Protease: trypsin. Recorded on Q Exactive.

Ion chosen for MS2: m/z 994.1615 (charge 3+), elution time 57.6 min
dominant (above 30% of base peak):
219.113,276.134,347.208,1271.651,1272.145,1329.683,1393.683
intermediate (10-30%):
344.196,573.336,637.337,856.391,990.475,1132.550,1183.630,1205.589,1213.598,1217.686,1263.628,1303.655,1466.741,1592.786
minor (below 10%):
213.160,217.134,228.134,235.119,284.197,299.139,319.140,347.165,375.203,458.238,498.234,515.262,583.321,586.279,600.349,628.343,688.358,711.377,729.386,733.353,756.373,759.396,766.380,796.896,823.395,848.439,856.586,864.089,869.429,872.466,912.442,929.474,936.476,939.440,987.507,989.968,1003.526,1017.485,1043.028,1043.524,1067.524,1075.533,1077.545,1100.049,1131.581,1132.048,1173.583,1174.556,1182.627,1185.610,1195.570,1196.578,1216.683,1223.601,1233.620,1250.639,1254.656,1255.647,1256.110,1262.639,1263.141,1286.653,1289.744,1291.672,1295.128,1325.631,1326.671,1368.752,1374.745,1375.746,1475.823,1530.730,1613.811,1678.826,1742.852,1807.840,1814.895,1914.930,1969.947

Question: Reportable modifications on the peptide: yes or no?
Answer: Reportable modification: yes; oxidation on M26.

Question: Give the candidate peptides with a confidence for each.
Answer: FAGVPVFNGLTAEFHPTQMIADTLTM[+15.9949]R (high)

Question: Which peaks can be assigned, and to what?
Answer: 637.337 (y5), 823.395 (y7), 936.476 (y8), 1067.524 (y9), 1195.570 (y10), 1393.683 (y12), 1530.730 (y13), 939.440 (y16(2+)), 989.968 (y17(2+)), 1132.048 (y20(2+)), 1205.589 (y21(2+)), 219.113 (b2), 276.134 (b3), 375.203 (b4), 1303.655 (b13), 573.336 (y5-CH4SO), 688.358 (y6-CH4SO), 759.396 (y7-CH4SO), 1003.526 (y9-CH4SO), 1131.581 (y10-CH4SO), 1329.683 (y12-CH4SO), 1466.741 (y13-CH4SO), 1613.811 (y14-CH4SO), 1742.852 (y15-CH4SO), 1914.930 (y17-CH4SO), 1100.049 (y20-CH4SO(2+)), 1173.583 (y21-CH4SO(2+)), 1196.578 (y21-H2O(2+)), 1295.128 (y23-NH3(2+)), 1286.653 (b13-NH3), 347.208 (a4), 228.134 (internal-AGV), 319.140 (internal-FNG), 344.196 (internal-PVF), 458.238 (internal-PVFN), 515.262 (internal-PVFNG), 628.343 (internal-PVFNGL), 990.475 (y17(2+) iso1), 1132.550 (y20(2+) iso1)

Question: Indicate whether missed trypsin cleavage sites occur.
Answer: Zero.

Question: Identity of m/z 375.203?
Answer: m/z: 375.203 | Ion: b4 | Description: the first 4 residues (FAGV), charge 1+

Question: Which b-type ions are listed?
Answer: b2, b3, b4 and b13.